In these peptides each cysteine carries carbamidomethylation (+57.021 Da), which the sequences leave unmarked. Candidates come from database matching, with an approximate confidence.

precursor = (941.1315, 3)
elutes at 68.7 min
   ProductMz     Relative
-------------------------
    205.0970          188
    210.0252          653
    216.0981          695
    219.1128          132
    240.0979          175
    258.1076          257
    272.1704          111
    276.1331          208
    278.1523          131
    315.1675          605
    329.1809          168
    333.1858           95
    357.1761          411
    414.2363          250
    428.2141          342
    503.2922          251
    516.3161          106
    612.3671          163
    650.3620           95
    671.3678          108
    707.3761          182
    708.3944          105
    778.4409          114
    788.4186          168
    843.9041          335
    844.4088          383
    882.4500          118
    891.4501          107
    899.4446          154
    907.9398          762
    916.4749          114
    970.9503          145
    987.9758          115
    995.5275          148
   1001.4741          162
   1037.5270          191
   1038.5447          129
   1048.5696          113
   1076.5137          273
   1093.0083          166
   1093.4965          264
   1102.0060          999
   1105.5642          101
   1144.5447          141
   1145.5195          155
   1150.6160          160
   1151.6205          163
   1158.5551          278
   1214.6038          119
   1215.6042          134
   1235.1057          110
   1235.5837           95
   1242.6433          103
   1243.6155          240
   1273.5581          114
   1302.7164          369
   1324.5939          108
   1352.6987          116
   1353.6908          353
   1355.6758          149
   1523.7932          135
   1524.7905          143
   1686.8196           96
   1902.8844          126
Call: SQVVKEGYTIHGNTGDQWSDLLGFAV [90%]
PTMs: none
Formula: C126H189N33O41
Precursor error: +0.3 ppm
Intensity explained: 41%
Backbone bonds with an ion: 11 of 25
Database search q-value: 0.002
Cleavage: one end was not made by the enzyme
Order not fixed by the main ion series: S1-Q2, K5-E6, G7-Y8, T9-H11, G12-D16, W18-D20, L22-G23, F24-V26
Interpreted peaks: 216.10 (b2), 276.13 (GFA internal), 315.17 (b3), 414.24 (b4), 671.37 (b6), 843.90 (b16++), 844.41 (b16++ M+1), 891.45 (b8), 907.94 (b17++), 1093.01 (b20-H2O++), 1093.50 (b20-NH3++), 1102.01 (b20++), 1158.56 (b21++), 1235.11 (b23-NH3++), 1242.64 (b11), 1243.62 (b23++), 1686.82 (b16)

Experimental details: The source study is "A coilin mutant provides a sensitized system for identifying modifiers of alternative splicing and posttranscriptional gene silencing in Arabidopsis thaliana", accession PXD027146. The sample was obtained from Arabidopsis thaliana. The peptides result from digestion with trypsin. Precursors were fragmented using HCD; instrument: Q Exactive.